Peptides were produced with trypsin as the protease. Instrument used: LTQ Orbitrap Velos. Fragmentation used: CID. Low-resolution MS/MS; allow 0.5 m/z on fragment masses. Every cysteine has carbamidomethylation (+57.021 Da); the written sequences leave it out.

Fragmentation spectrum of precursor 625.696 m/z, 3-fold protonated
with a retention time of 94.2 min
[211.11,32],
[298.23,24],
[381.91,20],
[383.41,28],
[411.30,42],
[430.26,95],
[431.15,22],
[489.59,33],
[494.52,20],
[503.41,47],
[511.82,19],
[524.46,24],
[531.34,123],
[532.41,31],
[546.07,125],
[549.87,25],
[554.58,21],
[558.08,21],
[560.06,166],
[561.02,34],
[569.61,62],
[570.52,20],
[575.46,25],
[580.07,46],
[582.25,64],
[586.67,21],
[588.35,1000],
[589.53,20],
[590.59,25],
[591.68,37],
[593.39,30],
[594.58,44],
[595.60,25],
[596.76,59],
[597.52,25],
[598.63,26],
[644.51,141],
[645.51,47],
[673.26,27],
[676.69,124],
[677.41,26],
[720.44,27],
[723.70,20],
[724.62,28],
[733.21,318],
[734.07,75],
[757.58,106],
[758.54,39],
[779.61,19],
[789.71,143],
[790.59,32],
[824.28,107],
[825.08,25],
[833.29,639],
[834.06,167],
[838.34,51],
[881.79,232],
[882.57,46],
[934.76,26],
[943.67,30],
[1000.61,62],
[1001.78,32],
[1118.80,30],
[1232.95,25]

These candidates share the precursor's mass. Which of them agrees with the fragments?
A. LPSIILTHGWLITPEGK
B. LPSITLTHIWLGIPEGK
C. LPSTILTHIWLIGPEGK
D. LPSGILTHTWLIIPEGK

Final answer: A, LPSIILTHGWLITPEGK.

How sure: 99%
Fragment ions:
b2 211.11
b3 298.23
b4 411.30
y4 430.26
y4 iso1 431.15
b5 524.46
y5 531.34
y5 iso1 532.41
b10 2+ 560.06
y10 2+ 569.61
y16 3+ 588.35
y6 644.51
y6 iso1 645.51
y12 2+ 676.69
y13 2+ 733.21
y7 757.58
y7 iso1 758.54
y14 2+ 789.71
y15-H2O 2+ 824.28
y15 2+ 833.29
y16 2+ 881.79
y8 943.67
y9 1000.61
y9 iso1 1001.78
b10 1118.80